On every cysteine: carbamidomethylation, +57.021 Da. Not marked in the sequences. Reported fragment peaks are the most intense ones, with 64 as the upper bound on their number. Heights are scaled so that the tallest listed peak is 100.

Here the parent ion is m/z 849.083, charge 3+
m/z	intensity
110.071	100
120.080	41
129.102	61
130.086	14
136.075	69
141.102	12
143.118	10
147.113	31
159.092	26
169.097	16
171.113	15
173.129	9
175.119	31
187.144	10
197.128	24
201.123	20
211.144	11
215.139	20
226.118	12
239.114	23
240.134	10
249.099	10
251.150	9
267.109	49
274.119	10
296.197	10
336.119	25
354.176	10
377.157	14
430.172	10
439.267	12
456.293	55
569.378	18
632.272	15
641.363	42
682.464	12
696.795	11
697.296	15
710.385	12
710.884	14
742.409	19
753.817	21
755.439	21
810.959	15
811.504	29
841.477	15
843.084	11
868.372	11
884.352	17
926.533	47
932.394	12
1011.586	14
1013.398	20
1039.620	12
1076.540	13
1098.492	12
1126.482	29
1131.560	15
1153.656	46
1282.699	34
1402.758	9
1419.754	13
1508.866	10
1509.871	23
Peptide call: HEQGW(diox)VDELHENLDELIPAIR
Match confidence: good, 85%
Alternatives: something else, speculative, 15%
Modifications: dioxidation on W5; Molecular formula: C111H169N31O38; Calculated monoisotopic mass: 2544.2245 Da; Explained intensity: 56%; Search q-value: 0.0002; Protein: Urocanate hydratase (hutU, A0A2A6EE48); Location: 280-300; Species: Prevotella intermedia; Precursor neutral mass: 2544.227 Da
Interpreted peaks:
Imm-H	110.071
PA-CO internal	141.102
Imm-W	159.092
PA internal	169.097
y1	175.119
IP internal	211.144
a2	239.114
b2-H2O	249.099
LH internal	251.150
b2	267.109
b3-H2O	377.157
y4-NH3	439.267
y4	456.293
y5	569.378
b10++	632.272
y6	682.464
b11++	696.795
b11++ iso1	697.296
y12++	710.385
y12++ iso1	710.884
b12++	753.817
y7	811.504
precursor-H2O+++	843.084
b7	884.352
y8	926.533
b15++	932.394
b8	1013.398
y9	1039.620
a9	1098.492
b9	1126.482
y19-NH3++	1131.560
y10	1153.656
y11	1282.699
y12	1419.754

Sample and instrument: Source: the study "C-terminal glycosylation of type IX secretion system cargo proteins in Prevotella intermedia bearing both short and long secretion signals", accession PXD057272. The sample was taken from Prevotella intermedia ATCC 25611 = DSM 20706. The study characterises C-terminal glycosylation and signal cleavage of type IX secretion system cargo proteins in Prevotella intermedia, which carry short or long C-terminal signal domains. Membrane and outer membrane vesicle fractions were partially deglycosylated, separated by SDS-PAGE into gel segments and analysed by LC-MS/MS; culture fluid proteins below 10 kDa were analysed to locate cleavage sites. Conditions of this sample: strain: ATCC 25611; medium: brain-heart infusion and tryptic soy broth with hemin, vitamin K and cysteine; time: 24 h growth. The digestion used trypsin. Spectra were acquired on Orbitrap Fusion Lumos.